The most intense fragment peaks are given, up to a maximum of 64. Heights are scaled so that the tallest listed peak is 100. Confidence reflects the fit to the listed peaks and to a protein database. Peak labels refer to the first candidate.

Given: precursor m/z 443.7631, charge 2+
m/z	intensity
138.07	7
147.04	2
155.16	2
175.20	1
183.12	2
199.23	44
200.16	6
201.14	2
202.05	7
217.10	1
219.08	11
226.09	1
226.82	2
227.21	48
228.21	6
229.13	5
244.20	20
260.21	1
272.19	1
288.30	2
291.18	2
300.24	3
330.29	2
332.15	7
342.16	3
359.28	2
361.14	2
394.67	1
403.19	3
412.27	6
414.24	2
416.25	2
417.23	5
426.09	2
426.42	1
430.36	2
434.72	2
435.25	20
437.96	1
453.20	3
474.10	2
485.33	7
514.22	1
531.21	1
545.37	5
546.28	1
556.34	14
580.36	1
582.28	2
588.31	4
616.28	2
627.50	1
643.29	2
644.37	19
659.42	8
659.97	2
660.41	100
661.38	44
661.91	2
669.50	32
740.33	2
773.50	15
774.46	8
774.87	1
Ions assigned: y6 = 660.41 | b2 = 227.21 | y6 isotope = 661.38 | a2 = 199.23 | b6 = 669.50 | y7 = 773.50 | y7 isotope = 774.46 | y5 = 545.37 | y3-NH3 = 300.24 | b4-H2O = 453.20 | b3 = 342.16 | y1 = 147.04 | y6-NH3 = 643.29 | y5 isotope = 546.28
Top hit: LLDEVVAK
How sure: moderate, 65%
Other candidates: ILDDAVIK (very weak, 25%)
Different peptides fit this precursor.
Measured neutral mass: 885.512 Da

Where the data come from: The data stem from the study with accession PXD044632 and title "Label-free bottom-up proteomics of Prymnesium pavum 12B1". Sample: Prymnesium parvum. Recorded for this sample: strain: 12B1; material: lyophilized cell pellet; extract: tryptic peptides (urea/SDS lysate). Digestion enzyme: trypsin. Spectra from Orbitrap Fusion, fragmentation method CID. Fragment masses are of low resolution, good to about 0.5 m/z.